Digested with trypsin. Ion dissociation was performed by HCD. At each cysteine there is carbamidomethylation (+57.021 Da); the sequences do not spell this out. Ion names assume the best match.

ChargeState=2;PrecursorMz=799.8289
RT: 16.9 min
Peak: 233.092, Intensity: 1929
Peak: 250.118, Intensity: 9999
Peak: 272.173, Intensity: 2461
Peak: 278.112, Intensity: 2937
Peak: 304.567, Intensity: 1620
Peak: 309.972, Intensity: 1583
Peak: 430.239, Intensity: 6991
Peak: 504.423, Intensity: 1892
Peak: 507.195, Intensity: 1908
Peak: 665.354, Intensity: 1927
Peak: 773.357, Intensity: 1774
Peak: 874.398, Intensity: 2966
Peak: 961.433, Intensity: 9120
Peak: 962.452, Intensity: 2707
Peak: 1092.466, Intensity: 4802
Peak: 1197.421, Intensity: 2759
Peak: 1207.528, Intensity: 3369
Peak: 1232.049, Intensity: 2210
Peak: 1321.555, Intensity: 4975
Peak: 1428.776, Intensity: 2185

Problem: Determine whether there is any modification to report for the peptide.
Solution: No modifications to list.

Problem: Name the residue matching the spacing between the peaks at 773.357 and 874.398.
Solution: The match is threonine (T): gap 101.041, residue mass 101.048.

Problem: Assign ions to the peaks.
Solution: 250.118 = a2 | 961.433 = y9 | 430.239 = y4 | 1321.555 = y12 | 1092.466 = y10 | 874.398 = y8 | 278.112 = b2 | 272.173 = y2 | 773.357 = y7

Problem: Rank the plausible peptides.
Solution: NYNDMSTNNDGTPR
Estimated probability: 99%
Alternative assignments: -

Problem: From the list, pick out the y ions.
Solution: y2, y4, y7, y8, y9, y10 and y12.

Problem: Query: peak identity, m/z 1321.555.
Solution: The peak at m/z 1321.555 is the ion y12, which here means the last 12 residues (NDMSTNNDGTPR), charge 1+.